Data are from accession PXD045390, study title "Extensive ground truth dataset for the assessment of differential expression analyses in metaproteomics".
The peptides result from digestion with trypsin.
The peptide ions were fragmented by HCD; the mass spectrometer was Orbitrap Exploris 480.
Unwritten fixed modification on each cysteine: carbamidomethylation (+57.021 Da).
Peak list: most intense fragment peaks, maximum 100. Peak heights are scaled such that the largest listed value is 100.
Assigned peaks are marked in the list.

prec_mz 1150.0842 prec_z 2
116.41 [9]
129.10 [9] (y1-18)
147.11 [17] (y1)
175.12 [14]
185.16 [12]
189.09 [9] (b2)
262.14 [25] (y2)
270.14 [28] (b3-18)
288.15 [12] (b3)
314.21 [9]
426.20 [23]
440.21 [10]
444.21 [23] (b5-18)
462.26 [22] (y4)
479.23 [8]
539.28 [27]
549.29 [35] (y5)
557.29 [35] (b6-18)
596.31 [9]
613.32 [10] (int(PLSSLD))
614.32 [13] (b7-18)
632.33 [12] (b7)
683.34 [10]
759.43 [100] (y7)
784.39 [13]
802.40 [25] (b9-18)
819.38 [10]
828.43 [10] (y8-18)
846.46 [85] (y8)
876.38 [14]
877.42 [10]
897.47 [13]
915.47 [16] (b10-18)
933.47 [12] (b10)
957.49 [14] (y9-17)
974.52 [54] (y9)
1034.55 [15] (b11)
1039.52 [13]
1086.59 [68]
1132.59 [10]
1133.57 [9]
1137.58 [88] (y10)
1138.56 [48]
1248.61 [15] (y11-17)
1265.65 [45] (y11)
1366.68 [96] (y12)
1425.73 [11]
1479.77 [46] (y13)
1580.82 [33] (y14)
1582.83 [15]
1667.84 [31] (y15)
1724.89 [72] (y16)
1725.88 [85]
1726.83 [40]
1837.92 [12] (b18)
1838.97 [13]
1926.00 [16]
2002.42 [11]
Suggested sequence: TSVSSLGSTLTQYQSPLSSLDK
Conf.: secure, 99%
Close rivals: none
Mods: none; Molecular formula: C98H163N25O38; Monoisotopic mass: 2298.1591 Da; Share of listed intensity explained: 66%; Cleavages seen: 16 of 21; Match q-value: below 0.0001